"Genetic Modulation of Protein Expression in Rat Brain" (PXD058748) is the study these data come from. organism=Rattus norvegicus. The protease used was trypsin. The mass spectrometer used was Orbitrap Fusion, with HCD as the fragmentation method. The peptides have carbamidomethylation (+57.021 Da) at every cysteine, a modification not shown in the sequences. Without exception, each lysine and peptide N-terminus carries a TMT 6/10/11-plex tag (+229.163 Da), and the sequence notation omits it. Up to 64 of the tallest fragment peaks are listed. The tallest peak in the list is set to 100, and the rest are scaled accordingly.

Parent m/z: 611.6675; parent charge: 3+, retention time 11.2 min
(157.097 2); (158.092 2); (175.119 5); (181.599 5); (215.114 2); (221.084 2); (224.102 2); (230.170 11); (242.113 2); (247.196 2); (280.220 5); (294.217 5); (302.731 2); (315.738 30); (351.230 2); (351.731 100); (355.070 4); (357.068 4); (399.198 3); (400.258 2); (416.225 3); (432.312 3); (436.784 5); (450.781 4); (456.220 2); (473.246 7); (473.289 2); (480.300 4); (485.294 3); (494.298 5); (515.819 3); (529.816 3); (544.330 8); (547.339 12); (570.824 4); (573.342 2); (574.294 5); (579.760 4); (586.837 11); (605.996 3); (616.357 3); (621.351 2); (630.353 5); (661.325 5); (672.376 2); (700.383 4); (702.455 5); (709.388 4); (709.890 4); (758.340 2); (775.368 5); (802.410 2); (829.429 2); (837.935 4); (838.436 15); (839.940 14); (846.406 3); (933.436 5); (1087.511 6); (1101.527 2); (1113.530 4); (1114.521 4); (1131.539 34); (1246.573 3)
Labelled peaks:
y_1: 175.119
y_4: 416.225
y_5: 473.246
y_6: 574.294
y_7: 661.325
y_8: 775.368
y_9: 846.406
y_10: 933.436
y_12: 1131.539
y_13: 1246.573
b_1^2+: 294.217
b_2: 702.455
b_2^2+: 351.731
b_3^2+: 400.258
b_4^2+: 450.781
b_5^2+: 494.298
b_6^2+: 529.816
b_7^2+: 586.837
b_8^2+: 630.353
b_10^2+: 709.388
y_1-NH3: 158.092
y_2-NH3: 215.114
y_4-NH3: 399.198
y_5-NH3: 456.220
y_8-NH3: 758.340
y_12-H2O: 1113.530
y_12-NH3: 1114.521
b_5-H2O^2+: 485.294
b_8-H2O^2+: 621.351
b_10-H2O^2+: 700.383
p-NH3^3+: 605.996
int. GPS-H2O: 224.102
int. GPS: 242.113
tag ion: 230.170
b_10^2+ isotope: 709.890
Potential peptides:
1. KDPTSANSTGPSGR	99%
Elemental formula: C70[13C]8H131N21[15N]2O27 | Precursor error: +0.7 ppm | Share of listed intensity explained: 64% | Cleavages seen: 11 of 13 | Protein match: G protein-regulated inducer of neurite outgrowth 1 (Gprin1, A0A8I6AJM0) | Location: 329-342 | Taxon: Rattus norvegicus | Measured neutral mass: 1831.981 Da | Order taken from the database: P11-G13